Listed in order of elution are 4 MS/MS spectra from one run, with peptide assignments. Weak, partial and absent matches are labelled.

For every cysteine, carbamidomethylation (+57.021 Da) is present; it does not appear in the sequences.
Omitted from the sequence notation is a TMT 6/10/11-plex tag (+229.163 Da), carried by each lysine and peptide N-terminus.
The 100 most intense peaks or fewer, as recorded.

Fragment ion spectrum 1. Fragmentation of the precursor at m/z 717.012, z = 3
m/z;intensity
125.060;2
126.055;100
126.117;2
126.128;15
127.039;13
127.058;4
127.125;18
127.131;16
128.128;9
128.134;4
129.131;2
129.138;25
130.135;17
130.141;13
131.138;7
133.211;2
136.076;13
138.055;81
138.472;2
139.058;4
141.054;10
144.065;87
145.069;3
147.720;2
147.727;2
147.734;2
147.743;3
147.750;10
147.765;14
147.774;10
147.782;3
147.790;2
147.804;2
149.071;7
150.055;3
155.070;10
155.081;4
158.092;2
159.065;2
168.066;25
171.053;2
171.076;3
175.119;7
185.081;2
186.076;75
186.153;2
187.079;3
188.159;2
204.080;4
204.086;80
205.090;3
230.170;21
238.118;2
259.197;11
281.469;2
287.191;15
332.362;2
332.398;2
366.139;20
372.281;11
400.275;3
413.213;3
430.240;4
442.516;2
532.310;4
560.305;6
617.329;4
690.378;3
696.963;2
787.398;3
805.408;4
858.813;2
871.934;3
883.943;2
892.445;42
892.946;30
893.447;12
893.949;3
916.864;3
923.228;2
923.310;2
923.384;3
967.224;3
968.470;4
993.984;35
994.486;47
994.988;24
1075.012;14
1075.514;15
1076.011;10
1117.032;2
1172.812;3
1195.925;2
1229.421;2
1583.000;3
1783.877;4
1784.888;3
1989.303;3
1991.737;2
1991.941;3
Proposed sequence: GICGTSYPTTSPGTR plus O-linked sugar of composition HexNAc1Hex1 (+365.132 Da), site not determined, probability 90%
Fragment annotation:
| m/z | ion |
|---|---|
| 126.12 | reporter ion |
| 126.13 | reporter ion |
| 127.13 | reporter ion |
| 127.13 | reporter ion |
| 128.13 | reporter ion |
| 128.13 | reporter ion |
| 129.13 | reporter ion |
| 129.14 | reporter ion |
| 130.14 | reporter ion |
| 130.14 | reporter ion |
| 131.14 | reporter ion |
| 136.08 | imm. Y |
| 138.06 | oxonium HexNAc fragment |
| 139.06 | oxonium HexNAc fragment M+1 |
| 144.07 | oxonium HexNAc fragment |
| 145.07 | oxonium HexNAc fragment M+1 |
| 155.08 | internal PG |
| 158.09 | y1-NH3 |
| 168.07 | oxonium HexNAc-2H2O |
| 175.12 | y1 |
| 186.08 | oxonium HexNAc-H2O |
| 187.08 | oxonium HexNAc-H2O M+1 |
| 204.09 | oxonium HexNAc |
| 205.09 | oxonium HexNAc M+1 |
| 230.17 | whole tag |
| 259.20 | a1 |
| 287.19 | b1 |
| 366.14 | oxonium HexHexNAc |
| 372.28 | a2 |
| 400.28 | b2 |
| 413.21 | y4-NH3 |
| 430.24 | y4 |
| 532.31 | a3 |
| 560.31 | b3 |
| 617.33 | b4 |
| 787.40 | b6-H2O |
| 805.41 | b6 |
| 892.45 | Y0²⁺ |
| 892.95 | Y0²⁺ M+1 |
| 893.45 | Y0²⁺ M+2 |
| 893.95 | Y0²⁺ M+3 |
| 968.47 | b7 |
| 993.98 | Y1²⁺ |
| 994.49 | Y1²⁺ M+1 |
| 994.99 | Y1²⁺ M+2 |
| 1075.01 | parent²⁺ |
| 1075.51 | parent²⁺ M+1 |
| 1076.01 | parent²⁺ M+2 |
| 1783.88 | Y0 |
| 1784.89 | Y0 M+1 |

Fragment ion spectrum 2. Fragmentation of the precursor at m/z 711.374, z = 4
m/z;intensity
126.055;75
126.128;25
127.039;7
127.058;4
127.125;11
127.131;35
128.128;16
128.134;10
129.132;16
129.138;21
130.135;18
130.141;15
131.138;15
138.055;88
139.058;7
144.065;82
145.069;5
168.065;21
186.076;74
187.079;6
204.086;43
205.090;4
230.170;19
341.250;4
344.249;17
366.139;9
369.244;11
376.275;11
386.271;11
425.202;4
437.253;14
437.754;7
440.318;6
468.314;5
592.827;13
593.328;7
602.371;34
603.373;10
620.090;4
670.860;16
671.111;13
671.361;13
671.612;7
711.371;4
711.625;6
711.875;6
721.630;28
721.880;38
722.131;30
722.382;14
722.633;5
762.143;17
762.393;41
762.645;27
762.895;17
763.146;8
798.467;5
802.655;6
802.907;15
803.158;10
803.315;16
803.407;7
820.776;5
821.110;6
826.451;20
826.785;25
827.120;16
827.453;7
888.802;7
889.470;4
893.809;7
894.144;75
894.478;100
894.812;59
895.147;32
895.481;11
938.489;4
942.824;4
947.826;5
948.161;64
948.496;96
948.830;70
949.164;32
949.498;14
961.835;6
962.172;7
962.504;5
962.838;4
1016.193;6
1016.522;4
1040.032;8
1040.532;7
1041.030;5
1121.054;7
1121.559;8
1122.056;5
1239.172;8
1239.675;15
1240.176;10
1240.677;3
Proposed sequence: RVPSEAPPTEVPDRDPEK with O-linked sugar of composition HexNAc1Hex1 (+365.132 Da) (unlocalised), probability 90%
Fragment annotation:
| m/z | ion |
|---|---|
| 126.13 | reporter ion |
| 127.13 | reporter ion |
| 127.13 | reporter ion |
| 128.13 | reporter ion |
| 128.13 | reporter ion |
| 129.13 | reporter ion |
| 129.14 | reporter ion |
| 130.14 | reporter ion |
| 130.14 | reporter ion |
| 131.14 | reporter ion |
| 138.06 | oxonium HexNAc fragment |
| 139.06 | oxonium HexNAc fragment M+1 |
| 144.07 | oxonium HexNAc fragment |
| 145.07 | oxonium HexNAc fragment M+1 |
| 168.07 | oxonium HexNAc-2H2O |
| 186.08 | oxonium HexNAc-H2O |
| 187.08 | oxonium HexNAc-H2O M+1 |
| 204.09 | oxonium HexNAc |
| 205.09 | oxonium HexNAc M+1 |
| 230.17 | whole tag |
| 366.14 | oxonium HexHexNAc |
| 376.28 | y1 |
| 386.27 | b1 |
| 425.20 | internal PPTE |
| 437.25 | y5²⁺ |
| 437.75 | y5²⁺ M+1 |
| 468.31 | b2-NH3 |
| 592.83 | y8²⁺ |
| 593.33 | y8²⁺ M+1 |
| 602.37 | y3 |
| 603.37 | y3 M+1 |
| 620.09 | Y0⁴⁺ |
| 670.86 | Y1⁴⁺ |
| 671.11 | Y1⁴⁺ M+1 |
| 671.36 | Y1⁴⁺ M+2 |
| 671.61 | Y1⁴⁺ M+3 |
| 711.37 | parent⁴⁺ |
| 711.63 | parent⁴⁺ M+1 |
| 711.88 | parent⁴⁺ M+2 |
| 798.47 | b5 |
| 826.45 | Y0³⁺ |
| 826.79 | Y0³⁺ M+1 |
| 827.12 | Y0³⁺ M+2 |
| 827.45 | Y0³⁺ M+3 |
| 894.14 | Y1³⁺ |
| 894.48 | Y1³⁺ M+1 |
| 894.81 | Y1³⁺ M+2 |
| 895.15 | Y1³⁺ M+3 |
| 938.49 | b15²⁺ |
| 948.16 | parent³⁺ |
| 948.50 | parent³⁺ M+1 |
| 948.83 | parent³⁺ M+2 |
| 949.16 | parent³⁺ M+3 |
| 1239.17 | Y0²⁺ |
| 1239.68 | Y0²⁺ M+1 |
| 1240.18 | Y0²⁺ M+2 |
| 1240.68 | Y0²⁺ M+3 |

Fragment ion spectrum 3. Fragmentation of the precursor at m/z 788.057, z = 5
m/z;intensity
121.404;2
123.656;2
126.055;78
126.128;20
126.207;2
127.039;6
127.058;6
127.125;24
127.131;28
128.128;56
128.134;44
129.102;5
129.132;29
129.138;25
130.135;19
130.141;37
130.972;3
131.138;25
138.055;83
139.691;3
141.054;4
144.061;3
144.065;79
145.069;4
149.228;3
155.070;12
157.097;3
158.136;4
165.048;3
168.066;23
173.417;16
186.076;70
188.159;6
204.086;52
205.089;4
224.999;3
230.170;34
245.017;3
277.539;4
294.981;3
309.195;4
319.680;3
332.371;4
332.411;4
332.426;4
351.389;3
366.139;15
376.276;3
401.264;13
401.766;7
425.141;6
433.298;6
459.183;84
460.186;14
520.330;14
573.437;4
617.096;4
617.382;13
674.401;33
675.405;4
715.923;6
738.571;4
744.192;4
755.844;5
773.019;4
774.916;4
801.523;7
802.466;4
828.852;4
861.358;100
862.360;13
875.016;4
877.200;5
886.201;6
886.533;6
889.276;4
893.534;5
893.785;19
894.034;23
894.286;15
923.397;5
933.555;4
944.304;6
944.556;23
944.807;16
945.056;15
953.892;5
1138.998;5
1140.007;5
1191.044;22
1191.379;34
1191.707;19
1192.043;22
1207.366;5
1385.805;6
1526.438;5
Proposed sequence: none found

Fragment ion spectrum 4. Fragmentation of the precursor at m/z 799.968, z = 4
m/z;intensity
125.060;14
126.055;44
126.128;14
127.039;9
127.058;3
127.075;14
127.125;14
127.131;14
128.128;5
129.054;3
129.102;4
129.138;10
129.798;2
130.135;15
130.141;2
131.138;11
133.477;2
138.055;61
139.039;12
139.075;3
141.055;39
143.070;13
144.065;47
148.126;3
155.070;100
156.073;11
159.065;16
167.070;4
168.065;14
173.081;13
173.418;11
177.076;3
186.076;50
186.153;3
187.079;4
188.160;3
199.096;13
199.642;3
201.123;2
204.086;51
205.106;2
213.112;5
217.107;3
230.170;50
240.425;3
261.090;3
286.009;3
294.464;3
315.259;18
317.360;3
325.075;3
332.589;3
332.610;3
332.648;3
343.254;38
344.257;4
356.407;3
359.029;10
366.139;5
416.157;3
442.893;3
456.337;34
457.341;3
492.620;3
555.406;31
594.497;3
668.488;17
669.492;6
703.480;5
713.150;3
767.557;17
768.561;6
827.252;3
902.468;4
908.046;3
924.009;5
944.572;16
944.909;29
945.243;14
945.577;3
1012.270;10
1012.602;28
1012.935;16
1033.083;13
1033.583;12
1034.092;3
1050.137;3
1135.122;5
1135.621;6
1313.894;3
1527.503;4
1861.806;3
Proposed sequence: no reliable match

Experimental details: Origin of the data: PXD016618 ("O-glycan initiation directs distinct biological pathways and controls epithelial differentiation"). The sample material stems from Homo sapiens. Experimental condition: run type: fraction series; strain: HaCaT; material: keratinocyte cell line; extract: Jacalin lectin enriched desialylated O-glycopeptides; method: TMT10plex, Orbitrap Fusion, HCD/ETD; mixed conditions: wild type, GALNT1 knockout, GALNT2 knockout, GALNT3 knockout (three clones each); fraction: high pH fraction 8. Proteins were digested with trypsin.